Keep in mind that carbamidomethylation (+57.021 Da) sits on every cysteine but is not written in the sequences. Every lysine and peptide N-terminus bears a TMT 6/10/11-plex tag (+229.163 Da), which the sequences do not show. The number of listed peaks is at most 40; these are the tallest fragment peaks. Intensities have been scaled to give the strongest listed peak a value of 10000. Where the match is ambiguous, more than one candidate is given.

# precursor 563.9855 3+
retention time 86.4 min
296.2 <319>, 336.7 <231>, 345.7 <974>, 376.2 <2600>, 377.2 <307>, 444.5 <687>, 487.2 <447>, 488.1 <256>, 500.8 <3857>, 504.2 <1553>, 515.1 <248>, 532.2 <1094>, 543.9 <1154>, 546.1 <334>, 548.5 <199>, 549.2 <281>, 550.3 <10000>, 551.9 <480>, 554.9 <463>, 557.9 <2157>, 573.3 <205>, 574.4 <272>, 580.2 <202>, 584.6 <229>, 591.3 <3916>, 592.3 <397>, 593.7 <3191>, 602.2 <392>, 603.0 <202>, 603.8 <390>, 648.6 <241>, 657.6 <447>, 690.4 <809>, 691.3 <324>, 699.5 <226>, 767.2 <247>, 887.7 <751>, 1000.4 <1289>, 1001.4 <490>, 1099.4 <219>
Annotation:
m/z 296.2: y3^2+
m/z 345.7: y4^2+
m/z 376.2: y1
m/z 377.2: y1 iso1
m/z 487.2: y2-NH3
m/z 500.8: b7^2+
m/z 504.2: y2
m/z 550.3: b8^2+
m/z 557.9: parent-H2O^3+
m/z 573.3: y3-H2O
m/z 591.3: y3
m/z 592.3: y3 iso1
m/z 593.7: b9^2+
m/z 690.4: y4
m/z 691.3: y4 iso1
m/z 1000.4: b7
m/z 1001.4: b7 iso1
m/z 1099.4: b8
Peptide call: DEINDALVSQK 99%
Calculated mass: 1688.9351 Da
Error: -0.2 ppm
Matched intensity: 79%
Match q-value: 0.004
Organism: Mus musculus
Neutral mass: 1688.935 Da

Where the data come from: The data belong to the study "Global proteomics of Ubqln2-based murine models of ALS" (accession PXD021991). The study's record names Homo sapiens and Mus musculus. The enzyme used for digestion was trypsin. Fragmentation used: CID. Fragment tolerance: 0.5 m/z.